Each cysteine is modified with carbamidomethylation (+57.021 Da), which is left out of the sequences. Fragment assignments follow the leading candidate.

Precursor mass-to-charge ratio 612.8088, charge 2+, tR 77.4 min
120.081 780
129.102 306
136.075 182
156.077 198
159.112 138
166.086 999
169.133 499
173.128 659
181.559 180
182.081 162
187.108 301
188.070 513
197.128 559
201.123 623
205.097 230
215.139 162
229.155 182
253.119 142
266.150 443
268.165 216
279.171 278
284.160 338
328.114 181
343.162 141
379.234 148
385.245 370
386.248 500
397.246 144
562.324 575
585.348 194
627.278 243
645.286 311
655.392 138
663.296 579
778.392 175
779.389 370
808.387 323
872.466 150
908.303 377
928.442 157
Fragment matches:
120.08  immonium F
159.11  a2
166.09  y1
187.11  b2
266.15  PVS-H2O internal
279.17  y2
284.16  PVS internal
343.16  b4-H2O
397.25  PVSL internal
562.32  y5
645.29  b7-H2O
663.30  b7
928.44  b10-H2O
Candidate: VSSSSSQPVSLF (highly likely)
Monoisotopic mass: 1223.6034 Da; Source protein: Reticulon-3 (RTN3, O95197); Protein positions: 51-62

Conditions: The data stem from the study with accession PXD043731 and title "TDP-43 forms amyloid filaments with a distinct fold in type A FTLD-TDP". The sample material stems from Homo sapiens. Proteolysis: chymotrypsin. Fragmentation: HCD; instrument: Orbitrap Eclipse.